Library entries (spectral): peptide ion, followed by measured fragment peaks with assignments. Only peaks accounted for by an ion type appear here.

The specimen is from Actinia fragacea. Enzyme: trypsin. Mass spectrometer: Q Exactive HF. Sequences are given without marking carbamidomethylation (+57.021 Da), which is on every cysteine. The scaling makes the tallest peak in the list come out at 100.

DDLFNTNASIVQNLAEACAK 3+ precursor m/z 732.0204
101.071 ... 12 <imm Q>
102.055 ... 5 <imm E>
120.080 ... 22 <imm F>
129.102 ... 9 <y1-H2O>
130.086 ... 5 <y1-NH3>
147.112 ... 13 <y1>
185.128 ... 5 <internal-LA>
200.139 ... 5 <y2-H2O>
201.123 ... 9 <y2-NH3>
203.065 ... 7 <a2>
216.097 ... 15 <internal-NT>
218.149 ... 10 <y2>
228.133 ... 21 <internal-VQ>
231.060 ... 26 <b2>
243.108 ... 12 <internal-QN>
261.158 ... 6 <internal-LF>
262.118 ... 7 <internal-FN>
316.149 ... 15 <a3>
330.139 ... 6 <internal-NTN>
342.175 ... 7 <internal-VQN>
344.144 ... 48 <b3>
356.191 ... 7 <internal-QNL>
378.179 ... 29 <y3>
449.214 ... 40 <y4>
491.211 ... 11 <b4>
493.739 ... 8 <y9-H2O²⁺>
494.230 ... 7 <y9-NH3²⁺>
560.240 ... 6 <y5-H2O>
578.256 ... 32 <y5>
649.293 ... 100 <y6>
762.377 ... 19 <y7>
859.385 ... 7 <y8-NH3>
874.359 ... 14 <b8-NH3>
876.422 ... 51 <y8>
891.376 ... 12 <b8>
960.400 ... 11 <b9-H2O>
961.392 ... 12 <b9-NH3>
978.407 ... 8 <b9>
987.453 ... 21 <y9-NH3>
1004.479 ... 34 <y9>
1073.488 ... 8 <b10-H2O>
1091.493 ... 7 <b10>
1103.546 ... 30 <y10>
1216.626 ... 10 <y11>
1303.656 ... 11 <y12>
Reliability: secure

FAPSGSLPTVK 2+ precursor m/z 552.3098
120.081 ... 63 <imm F>
129.102 ... 38 <y1-H2O>
130.086 ... 18 <y1-NH3>
147.112 ... 38 <y1>
191.117 ... 42 <a2>
219.112 ... 19 <b2>
246.180 ... 8 <y2>
256.128 ... 7 <internal-APS>
258.144 ... 8 <internal-GSL>
434.248 ... 9 <y9-H2O²⁺>
442.229 ... 7 <internal-PSGSL>
443.253 ... 100 <y9²⁺>
444.281 ... 40 <y4>
701.416 ... 51 <y7>
770.438 ... 9 <y8-H2O>
788.448 ... 96 <y8>
885.501 ... 34 <y9>
Reliability: secure

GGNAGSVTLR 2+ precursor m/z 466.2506
115.050 ... 17 <b2>
158.092 ... 10 <y1-NH3>
172.071 ... 7 <internal-GN>
175.118 ... 28 <y1>
183.112 ... 25 <internal-VT-H2O>
186.087 ... 7 <internal-NA>
201.122 ... 5 <internal-VT>
229.092 ... 41 <b3>
243.108 ... 26 <internal-GNA>
272.134 ... 12 <a4>
283.102 ... 6 <b4-NH3>
288.201 ... 5 <y2>
300.129 ... 9 <b4>
340.124 ... 4 <b5-NH3>
389.249 ... 22 <y3>
400.714 ... 6 <y8-NH3²⁺>
488.317 ... 23 <y4>
575.348 ... 32 <y5>
614.358 ... 4 <y6-H2O>
632.369 ... 100 <y6>
703.405 ... 32 <y7>
800.421 ... 5 <y8-NH3>
Reliability: secure

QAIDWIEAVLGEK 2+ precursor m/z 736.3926
101.071 ... 11 <a1>
129.102 ... 6 <y1-H2O>
130.086 ... 7 <y1-NH3>
147.112 ... 21 <y1>
159.091 ... 49 <imm W>
172.107 ... 47 <a2>
182.092 ... 41 <b2-H2O>
183.076 ... 7 <b2-NH3>
200.102 ... 81 <b2>
229.117 ... 7 <internal-ID>
243.132 ... 6 <internal-IE>
274.118 ... 6 <internal-DW-CO>
276.154 ... 10 <y2>
295.175 ... 17 <b3-H2O>
296.159 ... 21 <b3-NH3>
300.153 ... 12 <internal-AID>
302.113 ... 24 <internal-DW>
313.185 ... 36 <b3>
314.169 ... 9 <internal-IEA>
333.175 ... 45 <y3>
410.200 ... 44 <b4-H2O>
411.183 ... 30 <b4-NH3>
413.238 ... 11 <internal-IEAV>
415.195 ... 11 <internal-IDW>
446.258 ... 59 <y4>
544.239 ... 10 <internal-DWIE>
545.328 ... 24 <y5>
597.262 ... 23 <b5-NH3>
616.362 ... 39 <y6>
745.404 ... 97 <y7>
838.404 ... 8 <b7-H2O>
858.488 ... 100 <y8>
909.444 ... 14 <b8-H2O>
1008.508 ... 8 <b9-H2O>
1044.568 ... 58 <y9>
1121.583 ... 7 <b10-H2O>
1159.593 ... 85 <y10>
1272.679 ... 46 <y11>
1343.702 ... 11 <y12>
Reliability: secure

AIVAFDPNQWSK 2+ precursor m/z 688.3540
120.080 ... 32 <imm F>
129.101 ... 15 <y1-H2O>
147.112 ... 11 <y1>
157.133 ... 47 <a2>
159.091 ... 14 <imm W>
185.128 ... 82 <b2>
185.164 ... 20 <internal-IV-CO>
213.159 ... 14 <internal-IV>
284.196 ... 28 <b3>
759.373 ... 100 <y6>
874.399 ... 17 <y7>
1021.467 ... 13 <y8>
1092.507 ... 32 <y9>
1191.575 ... 14 <y10>
Reliability: secure

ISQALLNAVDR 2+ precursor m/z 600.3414
101.071 ... 71 <imm Q>
158.092 ... 8 <y1-NH3>
173.128 ... 16 <a2>
175.118 ... 48 <y1>
183.112 ... 7 <b2-H2O>
185.127 ... 8 <internal-AL>
200.102 ... 9 <internal-QA>
201.122 ... 26 <b2>
216.097 ... 26 <internal-SQ>
287.133 ... 31 <internal-SQA>
290.144 ... 9 <y2>
311.169 ... 22 <b3-H2O>
329.180 ... 15 <b3>
382.206 ... 7 <b4-H2O>
389.212 ... 12 <y3>
400.217 ... 31 <b4>
460.248 ... 20 <y4>
491.274 ... 29 <y9-H2O²⁺>
574.291 ... 65 <y5>
687.374 ... 100 <y6>
800.457 ... 74 <y7>
871.494 ... 99 <y8>
982.530 ... 11 <y9-NH3>
999.554 ... 24 <y9>
1086.583 ... 36 <y10>
Reliability: secure